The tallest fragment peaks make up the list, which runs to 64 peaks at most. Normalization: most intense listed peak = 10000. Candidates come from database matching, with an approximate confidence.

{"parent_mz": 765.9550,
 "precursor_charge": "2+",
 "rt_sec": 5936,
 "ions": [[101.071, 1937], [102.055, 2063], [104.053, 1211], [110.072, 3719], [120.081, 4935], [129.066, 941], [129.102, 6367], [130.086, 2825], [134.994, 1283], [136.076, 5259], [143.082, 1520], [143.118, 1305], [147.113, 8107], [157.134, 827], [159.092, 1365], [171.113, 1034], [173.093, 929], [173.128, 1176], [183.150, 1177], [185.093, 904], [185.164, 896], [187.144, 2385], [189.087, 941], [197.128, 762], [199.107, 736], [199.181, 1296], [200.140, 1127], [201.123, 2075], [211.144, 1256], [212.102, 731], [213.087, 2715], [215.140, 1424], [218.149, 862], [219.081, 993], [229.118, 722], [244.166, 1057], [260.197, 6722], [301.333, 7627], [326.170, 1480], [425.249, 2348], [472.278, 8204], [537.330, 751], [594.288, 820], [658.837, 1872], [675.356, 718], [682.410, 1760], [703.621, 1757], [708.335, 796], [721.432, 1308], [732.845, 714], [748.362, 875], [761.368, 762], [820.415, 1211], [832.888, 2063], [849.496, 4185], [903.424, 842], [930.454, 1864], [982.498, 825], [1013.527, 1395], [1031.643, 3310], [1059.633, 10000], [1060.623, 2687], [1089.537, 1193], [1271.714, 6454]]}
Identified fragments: y1 (147.113) | y2 (260.197) | y4 (472.278) | y6 (682.410) | b6 (721.432) | b7 (849.496) | b7 2+ (425.249) | b9 (1059.633) | b11 (1271.714) | y1-H2O (129.102) | y1-NH3 (130.086) | a2 (197.128) | a9 (1031.643) | int LPD (326.170) | imm(Q) (101.071)
Matches:
* (-17.03)-QLRLINQPLPDLK - 90%
Modifications: cyclisation to pyroglutamate on the N-terminus | Formula: C70H119N19O19 | Calculated mass: 1529.8930 Da | Mass error: +1.6 ppm | Bonds covered: 5 of 12 | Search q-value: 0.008 | Source protein: Microtubule-associated protein 2 (Map2, P20357) | Position in protein: 1660-1672 | Taxon: Mus musculus

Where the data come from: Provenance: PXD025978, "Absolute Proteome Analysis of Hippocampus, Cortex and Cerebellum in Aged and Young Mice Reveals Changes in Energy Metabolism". The material is from Mus musculus. The sample: strain: C57BL/10J; extract: SDS lysate, MED FASP LysC and trypsin digest. Protease used: trypsin. The fragmentation method was HCD, and the measurements were made on Q Exactive HF.